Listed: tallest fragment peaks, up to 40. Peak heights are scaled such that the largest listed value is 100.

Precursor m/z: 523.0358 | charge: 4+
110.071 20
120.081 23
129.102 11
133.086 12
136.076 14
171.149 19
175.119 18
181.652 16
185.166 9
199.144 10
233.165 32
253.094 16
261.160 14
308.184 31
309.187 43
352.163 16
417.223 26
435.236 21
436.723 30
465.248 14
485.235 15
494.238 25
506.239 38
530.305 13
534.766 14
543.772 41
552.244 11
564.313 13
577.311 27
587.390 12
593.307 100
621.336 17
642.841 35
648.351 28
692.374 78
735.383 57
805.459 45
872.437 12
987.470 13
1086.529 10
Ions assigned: 175.12 y1; 435.24 y3; 577.31 y5; 648.35 y6; 735.38 y7; 872.44 y8; 436.72 y8(2+); 987.47 y9; 494.24 y9(2+); 1086.53 y10; 543.77 y10(2+); 593.31 y11(2+); 642.84 y12(2+); 465.25 b4; 564.31 b5; 621.34 b6; 692.37 b7; 805.46 b8; 417.22 y3-H2O; 485.24 y9-H2O(2+); 534.77 y10-H2O(2+); 185.17 a2; 171.15 internal-VV-CO; 199.14 internal-VV; 253.09 internal-HD; 352.16 internal-VHD; 110.07 imm(H); 136.08 imm(Y)
Possible peptides:
1. LVHDVGALVVVDHSAAAPYR | 0.99
PTMs: none
Chemical formula: C94H149N27O27
Error: +1.2 ppm
Share of listed intensity explained: 74%
Cleavages seen: 14 of 19
Organism: Mycobacterium tuberculosis
Neutral mass: 2088.114 Da

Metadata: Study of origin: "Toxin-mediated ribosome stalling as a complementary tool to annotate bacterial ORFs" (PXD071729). The sample derives from Mycobacterium tuberculosis H37Rv. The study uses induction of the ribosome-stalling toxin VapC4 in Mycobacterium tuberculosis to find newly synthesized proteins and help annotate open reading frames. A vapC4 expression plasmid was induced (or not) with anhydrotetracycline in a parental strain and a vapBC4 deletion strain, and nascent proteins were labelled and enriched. Proteolysis: trypsin. Spectra were acquired on Orbitrap Eclipse.